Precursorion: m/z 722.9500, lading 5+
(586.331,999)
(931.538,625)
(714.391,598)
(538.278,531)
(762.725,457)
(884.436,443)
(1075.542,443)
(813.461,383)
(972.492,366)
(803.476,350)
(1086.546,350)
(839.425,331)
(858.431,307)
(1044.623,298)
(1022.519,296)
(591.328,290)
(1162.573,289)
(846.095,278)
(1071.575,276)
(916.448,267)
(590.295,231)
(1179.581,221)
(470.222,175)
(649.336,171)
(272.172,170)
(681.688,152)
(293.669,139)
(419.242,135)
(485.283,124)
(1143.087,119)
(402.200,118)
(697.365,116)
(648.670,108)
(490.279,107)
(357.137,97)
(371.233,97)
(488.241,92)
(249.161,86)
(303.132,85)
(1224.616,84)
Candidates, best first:
* IDTASLGDSTDSYIEVLDGSRVHPETYEWARK | very likely
Modified residues: none; Molecular formula: C157H240N42O56; Precursor mass error: -2.4 ppm; Backbone bonds with an ion: 8 of 31; From protein: Transcription elongation factor SPT6 (Supt6h, Q62383); Measured neutral mass: 3609.714 Da; Stretches of unproven order: I1-S5, L6-S12, L17-D18, G19-H23, P24-K32
Peak annotations:
1179.581,y9
590.295,y9^2
858.431,y14^2
972.492,y16^2
648.670,y16^3
681.688,y17^3
1086.546,y18^2
1143.087,y19^2
1224.616,y20^2
488.241,b5
1162.573,y9-NH3
470.222,b5-H2O

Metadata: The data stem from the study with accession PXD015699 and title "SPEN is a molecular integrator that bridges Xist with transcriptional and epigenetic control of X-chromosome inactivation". The material is from Mus musculus. Experimental condition: material: nuclear extract; extract: GFP-trap immunoprecipitate. Digestion: trypsin. Mass spectrometer: Q Exactive HF-X. Fragmentation method: HCD.